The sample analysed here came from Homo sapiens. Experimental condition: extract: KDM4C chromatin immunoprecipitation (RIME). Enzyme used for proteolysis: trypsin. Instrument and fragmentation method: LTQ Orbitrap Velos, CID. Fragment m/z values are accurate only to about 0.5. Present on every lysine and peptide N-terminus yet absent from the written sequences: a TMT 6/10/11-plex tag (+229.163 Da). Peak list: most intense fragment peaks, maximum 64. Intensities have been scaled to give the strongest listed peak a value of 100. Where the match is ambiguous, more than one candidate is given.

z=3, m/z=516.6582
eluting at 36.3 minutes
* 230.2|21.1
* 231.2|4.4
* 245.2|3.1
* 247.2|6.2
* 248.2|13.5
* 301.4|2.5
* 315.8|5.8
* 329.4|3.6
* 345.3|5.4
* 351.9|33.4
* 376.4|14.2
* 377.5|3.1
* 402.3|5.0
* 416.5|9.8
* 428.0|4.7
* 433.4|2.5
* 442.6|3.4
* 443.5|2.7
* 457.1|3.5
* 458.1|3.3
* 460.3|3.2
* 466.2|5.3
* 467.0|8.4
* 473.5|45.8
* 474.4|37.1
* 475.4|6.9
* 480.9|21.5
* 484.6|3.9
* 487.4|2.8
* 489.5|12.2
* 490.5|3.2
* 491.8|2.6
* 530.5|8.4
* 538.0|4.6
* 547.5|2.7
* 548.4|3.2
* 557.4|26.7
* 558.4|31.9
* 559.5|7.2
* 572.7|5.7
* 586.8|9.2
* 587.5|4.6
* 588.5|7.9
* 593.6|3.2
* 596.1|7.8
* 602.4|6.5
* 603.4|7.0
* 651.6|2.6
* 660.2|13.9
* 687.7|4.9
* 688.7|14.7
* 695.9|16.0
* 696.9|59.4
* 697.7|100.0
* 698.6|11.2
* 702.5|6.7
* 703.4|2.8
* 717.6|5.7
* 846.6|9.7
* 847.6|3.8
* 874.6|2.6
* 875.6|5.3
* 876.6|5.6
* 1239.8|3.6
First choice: KDEEVLK
Assignment confidence: more likely than not, 80%
Runners-up: none
Fragment annotation: b2++ 351.9 | y1 376.4 | y1 isotope 377.5 | b3++ 416.5 | b4++ 480.9 | y2 489.5 | y2 isotope 490.5 | b5++ 530.5 | b6++ 586.8 | b1 587.5 | y3 588.5 | b2 702.5 | b2 isotope 703.4 | y4 717.6 | y5 846.6 | y5 isotope 847.6